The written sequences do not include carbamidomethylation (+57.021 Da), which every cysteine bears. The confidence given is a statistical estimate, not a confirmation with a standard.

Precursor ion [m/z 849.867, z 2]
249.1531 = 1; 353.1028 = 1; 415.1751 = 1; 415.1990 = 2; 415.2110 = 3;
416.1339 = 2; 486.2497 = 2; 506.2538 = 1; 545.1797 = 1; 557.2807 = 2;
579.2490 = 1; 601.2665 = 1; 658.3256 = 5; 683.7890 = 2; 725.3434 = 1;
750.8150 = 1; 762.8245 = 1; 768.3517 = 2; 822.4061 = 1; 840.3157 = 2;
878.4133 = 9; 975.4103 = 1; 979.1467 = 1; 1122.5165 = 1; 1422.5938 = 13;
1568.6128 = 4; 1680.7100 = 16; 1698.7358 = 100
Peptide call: YIGDENEGYTAAHMK [very strong]
Mods: none
Molecular formula: C73H107N19O26S
Theoretical neutral mass: 1697.7355 Da
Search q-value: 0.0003
Precursor neutral mass: 1697.719 Da
Peptide ends: one end was not made by the enzyme
Ions assigned:
249.1531 = 1 "none"; 353.1028 = 1 "none"; 415.1751 = 1 "none"; 415.1990 = 2 "none"; 415.2110 = 3 "y3";
416.1339 = 2 "none"; 486.2497 = 2 "y4"; 506.2538 = 1 "none"; 545.1797 = 1 "none"; 557.2807 = 2 "y5";
579.2490 = 1 "none"; 601.2665 = 1 "none"; 658.3256 = 5 "y6"; 683.7890 = 2 "none"; 725.3434 = 1 "none";
750.8150 = 1 "none"; 762.8245 = 1 "none"; 768.3517 = 2 "y14^2"; 822.4061 = 1 "none"; 840.3157 = 2 "none";
878.4133 = 9 "y8"; 975.4103 = 1 "none"; 979.1467 = 1 "none"; 1122.5165 = 1 "none"; 1422.5938 = 13 "y13";
1568.6128 = 4 "none"; 1680.7100 = 16 "none"; 1698.7358 = 100 "p"

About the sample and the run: Protein digestion was performed with trypsin.